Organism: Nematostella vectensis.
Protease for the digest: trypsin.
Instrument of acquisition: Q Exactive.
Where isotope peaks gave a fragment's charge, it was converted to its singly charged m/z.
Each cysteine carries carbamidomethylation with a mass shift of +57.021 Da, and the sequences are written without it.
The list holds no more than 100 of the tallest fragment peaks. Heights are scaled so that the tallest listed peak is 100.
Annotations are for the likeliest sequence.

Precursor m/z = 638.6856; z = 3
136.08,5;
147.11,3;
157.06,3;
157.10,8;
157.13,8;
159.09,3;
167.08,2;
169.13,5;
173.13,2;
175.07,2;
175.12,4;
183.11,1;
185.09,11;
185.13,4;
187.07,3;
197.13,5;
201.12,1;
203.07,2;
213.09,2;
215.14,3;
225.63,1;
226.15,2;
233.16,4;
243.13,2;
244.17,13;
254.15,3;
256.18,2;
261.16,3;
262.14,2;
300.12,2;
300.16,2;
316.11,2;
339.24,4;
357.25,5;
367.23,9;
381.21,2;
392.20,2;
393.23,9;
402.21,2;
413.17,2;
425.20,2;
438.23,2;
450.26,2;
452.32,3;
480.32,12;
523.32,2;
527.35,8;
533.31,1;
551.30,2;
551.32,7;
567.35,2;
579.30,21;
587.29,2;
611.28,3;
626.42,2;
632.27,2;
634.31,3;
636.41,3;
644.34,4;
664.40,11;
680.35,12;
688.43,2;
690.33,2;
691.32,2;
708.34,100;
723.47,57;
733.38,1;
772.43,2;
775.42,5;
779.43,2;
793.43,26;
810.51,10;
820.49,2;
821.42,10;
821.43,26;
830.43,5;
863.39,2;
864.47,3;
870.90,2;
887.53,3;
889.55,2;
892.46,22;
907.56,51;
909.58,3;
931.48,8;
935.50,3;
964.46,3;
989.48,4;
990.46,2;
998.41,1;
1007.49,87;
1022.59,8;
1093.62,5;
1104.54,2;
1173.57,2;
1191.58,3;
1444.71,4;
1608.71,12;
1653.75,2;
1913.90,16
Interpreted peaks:
147.11  y1
244.17  y2
357.25  y3
527.35  y5
626.42  y6
723.47  y7
810.51  y8
907.56  y9
1022.59  y10
1093.62  y11
256.18  b2
393.23  b3
450.26  b4
225.63  b4(2+)
579.30  b5
708.34  b6
821.43  b7
892.46  b8
1007.49  b9
1104.54  b10
1191.58  b11
1444.71  b14
226.15  y2-H2O
339.24  y3-H2O
452.32  y4-H2O
889.55  y9-H2O
690.33  b6-H2O
691.32  b6-NH3
402.21  b7-H2O(2+)
989.48  b9-H2O
990.46  b9-NH3
1173.57  b11-H2O
587.29  b11-H2O(2+)
551.30  a5
680.35  a6
793.43  a7
864.47  a8
157.10  int VG
157.13  int IA-CO
167.08  int PS-H2O
169.13  int PV-CO
185.09  int PS
185.13  int IA
187.07  int GE
197.13  int PV
213.09  int DP
215.14  int EI-CO
243.13  int EI
254.15  int PVG
300.12  int DPS
300.16  int IAD
316.11  int GEE
367.23  int PVGL
381.21  int PSPV
438.23  int PSPVG
480.32  int PVGLL
551.32  int PSPVGL
Proposed peptide: RVHGEEIADPSPVGLLPK
Certainty: 99%
Intensity explained: 80%; Bond coverage: 16 of 17; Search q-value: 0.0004; Protein match: phosphoenolpyruvate carboxykinase (GTP) (NEMVEDRAFT_v1g166166, A7S416); Protein positions: 535-552; Protein's organism: Nematostella vectensis; Order not shown by the fragments: R1-V2